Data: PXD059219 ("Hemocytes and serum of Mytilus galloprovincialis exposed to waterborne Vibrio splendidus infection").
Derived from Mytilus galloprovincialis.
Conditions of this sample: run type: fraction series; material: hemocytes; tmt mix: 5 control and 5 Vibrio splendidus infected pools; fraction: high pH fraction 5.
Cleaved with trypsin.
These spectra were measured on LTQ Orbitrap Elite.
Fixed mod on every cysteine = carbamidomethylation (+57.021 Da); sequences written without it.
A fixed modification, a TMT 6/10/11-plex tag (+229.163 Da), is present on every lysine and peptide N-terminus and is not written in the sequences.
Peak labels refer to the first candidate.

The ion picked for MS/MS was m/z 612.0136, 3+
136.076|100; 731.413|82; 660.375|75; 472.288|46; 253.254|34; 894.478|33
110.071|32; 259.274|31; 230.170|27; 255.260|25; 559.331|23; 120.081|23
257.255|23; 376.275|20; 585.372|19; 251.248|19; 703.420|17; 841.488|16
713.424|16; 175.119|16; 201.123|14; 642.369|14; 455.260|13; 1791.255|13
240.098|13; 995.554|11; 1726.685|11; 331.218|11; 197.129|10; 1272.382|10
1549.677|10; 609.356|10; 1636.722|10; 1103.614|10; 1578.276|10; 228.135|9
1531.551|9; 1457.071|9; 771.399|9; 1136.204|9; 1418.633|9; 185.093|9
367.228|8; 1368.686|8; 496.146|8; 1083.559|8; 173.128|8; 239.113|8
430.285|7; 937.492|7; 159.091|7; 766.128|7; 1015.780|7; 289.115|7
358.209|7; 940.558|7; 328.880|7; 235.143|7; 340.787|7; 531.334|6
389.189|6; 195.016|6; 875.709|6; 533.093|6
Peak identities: 175.119 is y1 +R, 472.288 is y4 +PSL, 585.372 is y5 +L, 713.424 is y6 +Q, 841.488 is y7 +Q, 940.558 is y8 +V, 1103.614 is y9 +Y, 331.218 is b1 +T, 430.285 is b2 +V, 559.331 is b3 +E, 660.375 is b4 +T, 731.413 is b5 +A, 894.478 is b6 +Y, 358.209 is y3-NH3, 455.260 is y4-NH3, 228.135 is y4-NH3 2+, 642.369 is b4-H2O, 531.334 is a3, 703.420 is a5, 173.128 is internal SL-CO, 185.093 is internal PS, 201.123 is internal SL, 136.076 is Imm-Y, 230.170 is cleaved tag
Call: TVETAYVQQLPSLR - 0.99
Calculated monoisotopic mass: 1833.0199 Da
Mass error: -0.5 ppm
Share of listed intensity explained: 55%
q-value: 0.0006
Precursor neutral mass: 1833.019 Da
Stretches of unproven order: P11-L13